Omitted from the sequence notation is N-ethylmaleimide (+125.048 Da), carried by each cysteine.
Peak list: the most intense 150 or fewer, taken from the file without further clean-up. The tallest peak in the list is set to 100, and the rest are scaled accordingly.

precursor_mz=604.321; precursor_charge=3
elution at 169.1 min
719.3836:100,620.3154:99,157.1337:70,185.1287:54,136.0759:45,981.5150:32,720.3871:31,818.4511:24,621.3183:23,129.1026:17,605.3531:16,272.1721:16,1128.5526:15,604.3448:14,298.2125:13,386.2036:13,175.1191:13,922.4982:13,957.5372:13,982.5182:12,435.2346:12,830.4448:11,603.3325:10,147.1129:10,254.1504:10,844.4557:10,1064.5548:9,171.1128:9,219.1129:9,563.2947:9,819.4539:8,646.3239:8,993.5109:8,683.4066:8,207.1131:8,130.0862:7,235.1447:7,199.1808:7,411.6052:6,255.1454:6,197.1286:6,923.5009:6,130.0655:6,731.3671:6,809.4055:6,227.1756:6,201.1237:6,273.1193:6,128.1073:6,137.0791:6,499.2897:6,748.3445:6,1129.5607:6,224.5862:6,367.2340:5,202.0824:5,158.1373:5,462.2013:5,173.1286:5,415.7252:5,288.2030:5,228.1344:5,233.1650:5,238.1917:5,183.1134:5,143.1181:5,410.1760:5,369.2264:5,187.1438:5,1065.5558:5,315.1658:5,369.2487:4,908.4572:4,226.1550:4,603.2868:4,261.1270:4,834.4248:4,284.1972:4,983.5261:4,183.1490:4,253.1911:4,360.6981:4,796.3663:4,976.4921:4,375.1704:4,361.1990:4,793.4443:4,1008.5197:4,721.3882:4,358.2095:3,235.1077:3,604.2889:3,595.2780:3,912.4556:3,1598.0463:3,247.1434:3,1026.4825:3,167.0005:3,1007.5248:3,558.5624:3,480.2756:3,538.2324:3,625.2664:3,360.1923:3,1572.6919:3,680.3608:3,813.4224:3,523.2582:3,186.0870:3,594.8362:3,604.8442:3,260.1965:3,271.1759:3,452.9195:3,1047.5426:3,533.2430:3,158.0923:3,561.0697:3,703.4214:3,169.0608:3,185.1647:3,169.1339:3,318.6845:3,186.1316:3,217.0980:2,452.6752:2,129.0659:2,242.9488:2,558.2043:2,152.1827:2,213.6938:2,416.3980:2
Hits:
1) AIIASNIM(ox)YVVGQYPR	0.99
PTMs: oxidation on M8; Explained intensity: 63%; Backbone bonds with an ion: 12 of 15; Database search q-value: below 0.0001
Labelled peaks: 136.08 = Imm-Y, 137.08 = Imm-Y iso1, 157.13 = a2, 158.09 = y1-NH3, 158.14 = a2 iso1, 175.12 = y1, 185.13 = b2, 186.09 = int. GQ, 186.13 = b2 iso1, 199.18 = int. II-CO, 202.08 = int. SN, 227.18 = int. II, 228.13 = int. NI, 255.15 = y2-NH3, 261.13 = int. IM(ox), 272.17 = y2, 273.12 = int. ASN, 298.21 = b3, 315.17 = int. SNI, 360.19 = y6++, 369.25 = b4, 375.17 = int. NIM(ox), 386.20 = int. IASN, 410.18 = int. M(ox)YV, 435.23 = y3, 462.20 = int. SNIM(ox), 523.26 = int. IM(ox)YV, 538.23 = int. NIM(ox)Y, 563.29 = y4, 620.32 = y5, 621.32 = y5 iso1, 683.41 = b7, 719.38 = y6, 720.39 = y6 iso1, 721.39 = y6 iso2, 813.42 = b8-NH3, 818.45 = y7, 819.45 = y7 iso1, 830.44 = b8, 981.52 = y8, 982.52 = y8 iso1, 983.53 = y8 iso2, 993.51 = b9, 1064.55 = y9-CH4SO, 1065.56 = y9-CH4SO iso1, 1128.55 = y9, 1129.56 = y9 iso1

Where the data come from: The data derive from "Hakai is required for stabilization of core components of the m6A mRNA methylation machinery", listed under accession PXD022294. The origin of the sample is Drosophila melanogaster. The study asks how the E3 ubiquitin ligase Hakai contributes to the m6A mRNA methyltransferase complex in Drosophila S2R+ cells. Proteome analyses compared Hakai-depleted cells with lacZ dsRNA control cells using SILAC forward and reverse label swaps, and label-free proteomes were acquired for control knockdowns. Sample conditions: strain: S2R+; material: cells; genotype: control knockdown (lacZ dsRNA). Peptides were produced with trypsin as the protease. Tandem mass spectra were obtained on Q Exactive Plus by means of HCD fragmentation.